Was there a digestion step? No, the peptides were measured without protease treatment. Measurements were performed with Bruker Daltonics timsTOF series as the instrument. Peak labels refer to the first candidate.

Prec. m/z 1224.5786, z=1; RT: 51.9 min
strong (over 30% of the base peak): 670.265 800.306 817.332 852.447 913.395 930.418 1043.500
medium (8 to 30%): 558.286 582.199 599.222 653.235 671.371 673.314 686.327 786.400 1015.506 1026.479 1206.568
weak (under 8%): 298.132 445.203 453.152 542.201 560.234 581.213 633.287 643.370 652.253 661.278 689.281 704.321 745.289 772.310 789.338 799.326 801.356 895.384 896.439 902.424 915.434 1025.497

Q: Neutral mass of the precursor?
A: 1223.571 Da, where the mass equals 1 times (m/z − 1.00728).

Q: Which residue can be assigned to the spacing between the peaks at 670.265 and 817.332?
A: The gap amounts to 147.067; the matching residue is phenylalanine (F) at residue mass 147.068.

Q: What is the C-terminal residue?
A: Tyrosine, symbol Y.

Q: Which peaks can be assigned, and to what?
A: 852.45 y_7 | 599.22 b_5 | 670.27 b_6 | 817.33 b_7 | 930.42 b_8 | 1043.50 b_9 | 581.21 b_5-H2O | 582.20 b_5-NH3 | 652.25 b_6-H2O | 653.24 b_6-NH3 | 799.33 b_7-H2O | 800.31 b_7-NH3 | 913.40 b_8-NH3 | 1025.50 b_9-H2O | 1026.48 b_9-NH3 | 789.34 a_7 | 902.42 a_8 | 1015.51 a_9 | 1206.57 precursor-H2O | 445.20 int PEAF | 558.29 int PEAFL | 671.37 int PEAFLL

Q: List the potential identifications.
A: QEDPEAFLLY (confidence 0.99)

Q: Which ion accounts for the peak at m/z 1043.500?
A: At m/z 1043.500: b_9, corresponding to the first 9 residues (QEDPEAFLL), charge 1+.

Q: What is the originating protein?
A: Ribosomal RNA-processing protein 8 (RRP8, O43159), residues 271 to 280.

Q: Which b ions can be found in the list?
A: b5, b6, b7, b8 and b9.